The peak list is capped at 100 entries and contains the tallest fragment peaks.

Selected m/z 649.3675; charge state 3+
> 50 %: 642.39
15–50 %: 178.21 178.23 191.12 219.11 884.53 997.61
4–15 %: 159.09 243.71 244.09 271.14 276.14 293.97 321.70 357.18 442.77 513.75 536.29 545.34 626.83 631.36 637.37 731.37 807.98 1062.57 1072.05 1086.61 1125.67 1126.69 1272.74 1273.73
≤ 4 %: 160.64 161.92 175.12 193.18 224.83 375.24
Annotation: 175.12 y1 | 375.24 y3 | 545.34 y5 | 642.39 y6 | 321.70 y6++ | 884.53 y7 | 442.77 y7++ | 997.61 y8 | 1125.67 y9 | 1272.74 y10 | 219.11 b2 | 1062.57 b9 | 191.12 a2 | 244.09 DQ internal | 276.14 FQ internal | 357.18 LDQ internal | 631.36 FQLK[GG] internal
Ranked matches: {"AFLDQVFQLK[GG]PGLSLR": "99%"}
Calculated monoisotopic mass: 1945.0785 Da
Error: +1.1 ppm
Explained intensity: 66%
Backbone bonds with an ion: 9 of 15
Species: Homo sapiens
Measured neutral mass: 1945.081 Da
Order taken from the database: A1-F2, L3-V6, G12-L13, S14-L15

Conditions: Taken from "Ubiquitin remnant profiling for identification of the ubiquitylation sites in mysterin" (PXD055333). The sample was prepared from Homo sapiens. Cleaved with trypsin. MS2 spectra: HCD, acquired on Orbitrap Fusion Lumos.